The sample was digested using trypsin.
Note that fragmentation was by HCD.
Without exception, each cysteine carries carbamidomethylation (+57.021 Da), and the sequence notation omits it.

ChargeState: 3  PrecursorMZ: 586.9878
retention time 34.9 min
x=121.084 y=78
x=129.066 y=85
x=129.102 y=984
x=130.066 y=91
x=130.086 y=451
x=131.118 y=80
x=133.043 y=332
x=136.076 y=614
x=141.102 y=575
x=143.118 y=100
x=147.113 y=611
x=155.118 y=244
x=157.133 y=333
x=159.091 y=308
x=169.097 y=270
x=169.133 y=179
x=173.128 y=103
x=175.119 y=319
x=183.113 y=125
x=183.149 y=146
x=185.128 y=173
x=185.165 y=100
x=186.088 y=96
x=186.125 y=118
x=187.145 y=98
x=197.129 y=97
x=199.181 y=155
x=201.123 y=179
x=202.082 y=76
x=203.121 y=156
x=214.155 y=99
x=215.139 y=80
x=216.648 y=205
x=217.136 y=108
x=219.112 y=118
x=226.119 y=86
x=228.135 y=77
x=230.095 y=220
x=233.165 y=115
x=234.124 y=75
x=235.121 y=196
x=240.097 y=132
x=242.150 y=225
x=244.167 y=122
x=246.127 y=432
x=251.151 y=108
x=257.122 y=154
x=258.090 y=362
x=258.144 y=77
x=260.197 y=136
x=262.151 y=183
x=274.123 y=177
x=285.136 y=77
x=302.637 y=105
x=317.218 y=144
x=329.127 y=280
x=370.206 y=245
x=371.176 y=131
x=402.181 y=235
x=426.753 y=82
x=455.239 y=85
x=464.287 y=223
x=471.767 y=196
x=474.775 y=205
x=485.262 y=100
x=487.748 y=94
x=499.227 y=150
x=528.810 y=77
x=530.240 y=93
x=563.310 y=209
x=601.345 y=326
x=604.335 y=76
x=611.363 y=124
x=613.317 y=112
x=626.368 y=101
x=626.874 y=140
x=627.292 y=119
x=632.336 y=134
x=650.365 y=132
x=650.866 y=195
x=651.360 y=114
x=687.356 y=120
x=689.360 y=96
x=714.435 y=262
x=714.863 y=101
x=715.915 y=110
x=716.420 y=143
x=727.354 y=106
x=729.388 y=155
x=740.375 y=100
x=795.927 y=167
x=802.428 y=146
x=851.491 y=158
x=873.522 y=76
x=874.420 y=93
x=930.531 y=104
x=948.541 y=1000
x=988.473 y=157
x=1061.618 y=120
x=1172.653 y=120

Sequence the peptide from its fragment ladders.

Converting the precursor at m/z 586.9878 (3+) to neutral mass gives 1757.942 Da.

y ions in order from the C-terminus, measured from water plus a proton (19.018):
y1 147.113: +128.095 = K
y2 260.197: +113.084 = L/I
y3 317.218: +57.021 = G
y4 464.287: +147.069 = F
y5 601.345: +137.058 = H
y6 714.435: +113.090 = L/I
y7 851.491: +137.056 = H
y8 948.541: +97.050 = P
y9 1061.618: +113.077 = L/I
Subtract the last y ion from the whole peptide (MH+): 697.33 = a stretch of undetermined residues

From a start of one proton (1.007), the b ions read from the N-terminal end:
b2 169.097: +168.090 = a gap that fits A + P (order open)
b3 329.127: +160.030 = C(+57.02)

b 329.127 plus y 1061.618 differs from the neutral mass plus two protons by 369.21 = a stretch of undetermined residues

What the steps support is <gap 168.090>C<gap 369.21>LPHLHFGLK; they leave the rest open. Leu and Ile weigh the same, so both are written L.

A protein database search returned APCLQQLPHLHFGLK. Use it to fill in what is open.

AP accounts for the 168.090 gap (calc. 168.090).
LQQ accounts for the 369.21 gap (calc. 369.201).
Total: 1757.940 Da calculated, 1757.942 Da from the precursor.

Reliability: 0.99
Identified fragments:
  129.102 y1-H2O
  130.086 y1-NH3
  133.043 imm. C(cam)
  141.102 a2
  147.113 y1
  169.097 b2
  260.197 y2
  317.218 y3
  329.127 b3
  370.206 internal LQQ
  371.176 internal PCL
  402.181 internal CLQ
  455.239 internal LHFG
  464.287 y4
  474.775 y8++
  485.262 internal PHLH
  530.240 internal CLQQ
  563.310 y14+++
  601.345 y5
  627.292 internal PCLQQ
  650.866 y11-NH3++
  714.435 y6
  715.915 y12++
  716.420 y12++ isotope
  740.375 internal PCLQQL
  795.927 y13++
  851.491 y7
  948.541 y8
  1061.618 y9
  1172.653 y10-NH3